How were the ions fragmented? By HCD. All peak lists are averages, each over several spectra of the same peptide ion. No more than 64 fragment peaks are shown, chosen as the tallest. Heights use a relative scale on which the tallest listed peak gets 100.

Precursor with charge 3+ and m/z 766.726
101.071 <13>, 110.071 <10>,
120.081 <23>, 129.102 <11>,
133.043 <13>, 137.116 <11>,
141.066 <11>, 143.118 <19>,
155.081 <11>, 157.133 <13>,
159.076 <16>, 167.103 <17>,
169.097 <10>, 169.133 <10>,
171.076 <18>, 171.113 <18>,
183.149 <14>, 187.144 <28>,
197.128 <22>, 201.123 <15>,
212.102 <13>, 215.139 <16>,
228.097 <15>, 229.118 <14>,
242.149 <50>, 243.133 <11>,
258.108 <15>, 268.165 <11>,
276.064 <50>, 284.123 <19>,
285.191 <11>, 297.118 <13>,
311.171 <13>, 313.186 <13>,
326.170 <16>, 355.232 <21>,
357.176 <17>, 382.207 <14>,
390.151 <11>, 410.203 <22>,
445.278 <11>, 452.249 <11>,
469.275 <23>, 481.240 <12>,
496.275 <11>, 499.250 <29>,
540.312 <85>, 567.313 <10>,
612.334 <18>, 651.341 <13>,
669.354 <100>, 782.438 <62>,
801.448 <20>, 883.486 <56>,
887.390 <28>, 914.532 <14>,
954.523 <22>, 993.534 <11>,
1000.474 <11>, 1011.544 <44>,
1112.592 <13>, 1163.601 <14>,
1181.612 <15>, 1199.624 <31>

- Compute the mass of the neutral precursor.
  Multiplying (m/z − 1.00728) by 3 gives a neutral mass of 2297.156 Da.

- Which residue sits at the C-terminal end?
  Arginine, i.e. R.

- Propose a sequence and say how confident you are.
  * AGLADAIC[Carbamidomethyl]DLVSTGATLEANGLR[Label:13C(6)15N(4)] [secure]

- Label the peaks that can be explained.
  {"355.232": "y3", "469.275": "y4", "540.312": "y5", "669.354": "y6", "782.438": "y7", "883.486": "y8", "954.523": "y9", "1011.544": "y10", "1112.592": "y11", "1199.624": "y12", "242.149": "b3", "313.186": "b4", "499.250": "b6", "612.334": "b7", "887.390": "b9", "1000.474": "b10", "452.249": "y4-NH3", "651.341": "y6-H2O", "1181.612": "y12-H2O", "410.203": "b5-H2O", "481.240": "b6-H2O", "101.071": "a2", "285.191": "a4", "141.066": "TG-H2O internal", "143.118": "GL-CO internal", "159.076": "TG internal", "171.113": "GL internal", "187.144": "TL-CO internal", "197.128": "TL-H2O internal", "201.123": "DL-CO internal", "215.139": "TL internal", "229.118": "DL internal", "243.133": "LE internal", "258.108": "ADA internal", "276.064": "C[Carbamidomethyl]D internal", "357.176": "GLAD internal", "133.043": "imm. C(cam)"}

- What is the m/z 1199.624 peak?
  m/z 1199.624: y12, the last 12 residues (STGATLEANGLR), charge 1+.